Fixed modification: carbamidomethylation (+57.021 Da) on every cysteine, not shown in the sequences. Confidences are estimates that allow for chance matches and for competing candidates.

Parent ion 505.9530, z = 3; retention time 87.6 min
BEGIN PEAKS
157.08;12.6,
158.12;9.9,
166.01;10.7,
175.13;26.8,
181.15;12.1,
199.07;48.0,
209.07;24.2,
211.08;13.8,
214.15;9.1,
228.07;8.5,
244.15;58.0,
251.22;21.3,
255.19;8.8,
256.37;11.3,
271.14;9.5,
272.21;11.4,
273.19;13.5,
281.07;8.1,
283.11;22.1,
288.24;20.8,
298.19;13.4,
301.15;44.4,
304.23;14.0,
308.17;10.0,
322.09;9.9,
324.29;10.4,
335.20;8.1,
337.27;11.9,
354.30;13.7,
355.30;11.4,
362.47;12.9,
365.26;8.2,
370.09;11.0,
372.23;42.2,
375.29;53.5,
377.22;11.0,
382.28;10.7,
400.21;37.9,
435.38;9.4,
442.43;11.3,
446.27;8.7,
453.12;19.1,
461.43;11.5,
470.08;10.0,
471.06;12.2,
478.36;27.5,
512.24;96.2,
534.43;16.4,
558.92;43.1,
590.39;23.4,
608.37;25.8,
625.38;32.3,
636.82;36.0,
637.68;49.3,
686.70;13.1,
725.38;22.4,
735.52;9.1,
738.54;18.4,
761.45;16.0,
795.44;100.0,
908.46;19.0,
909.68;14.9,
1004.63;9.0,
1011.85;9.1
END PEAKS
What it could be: {"SGVGVAHLGILHAER": 0.99}
Modifications: none
Elemental formula: C66H110N22O19
Explained intensity: 50%
Neutral mass: 1514.837 Da
Matched peaks: 157.08 = y_1-18, 175.13 = y_1, 244.15 = b_3, 273.19 = a_4, 283.11 = b_4-18, 301.15 = b_4, 304.23 = y_2, 375.29 = y_3, 400.21 = b_5, 512.24 = y_4, 558.92 = y_10(2+), 608.37 = b_7 or y_11(2+), 625.38 = y_5, 636.82 = y_12(2+), 686.70 = y_13(2+), 738.54 = y_6, 795.44 = y_7, 908.46 = y_8, 1004.63 = b_11

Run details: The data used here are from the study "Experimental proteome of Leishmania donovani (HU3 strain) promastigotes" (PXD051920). The analysed material came from Leishmania donovani. Mid-log promastigotes lysed in SDS/urea buffer; S-Trap trypsin digestion or short-run SDS-PAGE in-gel digestion with trypsin or chymotrypsin; C18 desalting; nanoLC (180 min gradient, C18) on LTQ-Orbitrap Velos Pro, top-20 DDA with dynamic exclusion. Sample conditions: strain: HU3; material: promastigote cells; time: mid-logarithmic growth phase; medium: RPMI with 10% fetal bovine serum and hemin. Proteolytic enzyme: trypsin. Instrument used: LTQ Orbitrap Velos. Fragments were measured at unit resolution, so match them within 0.5 m/z.